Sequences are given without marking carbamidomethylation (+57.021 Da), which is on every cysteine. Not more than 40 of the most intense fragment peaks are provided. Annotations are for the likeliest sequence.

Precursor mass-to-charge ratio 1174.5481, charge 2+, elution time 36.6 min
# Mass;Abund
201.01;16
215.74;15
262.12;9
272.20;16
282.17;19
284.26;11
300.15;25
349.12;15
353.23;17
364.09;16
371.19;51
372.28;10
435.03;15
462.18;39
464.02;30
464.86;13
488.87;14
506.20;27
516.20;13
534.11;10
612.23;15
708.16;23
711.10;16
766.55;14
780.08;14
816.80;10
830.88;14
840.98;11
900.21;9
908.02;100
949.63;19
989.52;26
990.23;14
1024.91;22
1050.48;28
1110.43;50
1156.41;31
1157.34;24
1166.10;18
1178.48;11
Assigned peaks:
y2 262.12
y3 349.12
y4 462.18
y6 708.16
y10 1050.48
y11 1178.48
y14^2+ 766.55
y15^2+ 830.88
y17^2+ 908.02
y18^2+ 989.52
y19^2+ 1024.91
y21^2+ 1110.43
b2 201.01
b3 300.15
b4 371.19
b5 534.11
b3-H2O 282.17
b4-H2O 353.23
b5-H2O 516.20
a3 272.20
a5 506.20
b4 isotope 372.28
Possible peptides:
1. EAVAYPGESEHQTGLAMDISSR 99%
Chemical formula: C98H154N28O37S
Error: +2.8 ppm
Backbone bonds with an ion: 13 of 21
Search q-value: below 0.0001
Source protein: Putative carboxypeptidase YodJ (yodJ, O34866)
Protein positions: 175-196
Organism: Bacillus subtilis
Residues the ladder does not order: P6-G7, S9-H11, T13-A16, M17-D18, S21-R22

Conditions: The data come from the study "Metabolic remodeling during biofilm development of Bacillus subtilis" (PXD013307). Biological source: Bacillus subtilis subsp. subtilis NCIB 3610 = ATCC 6051 = DSM 10. The sample: strain: NCIB 3610; material: pellicle biofilm cells; time: 32 h. Protease: trypsin. Acquired with HCD fragmentation. Fragments were measured at unit resolution, so match them within 0.5 m/z.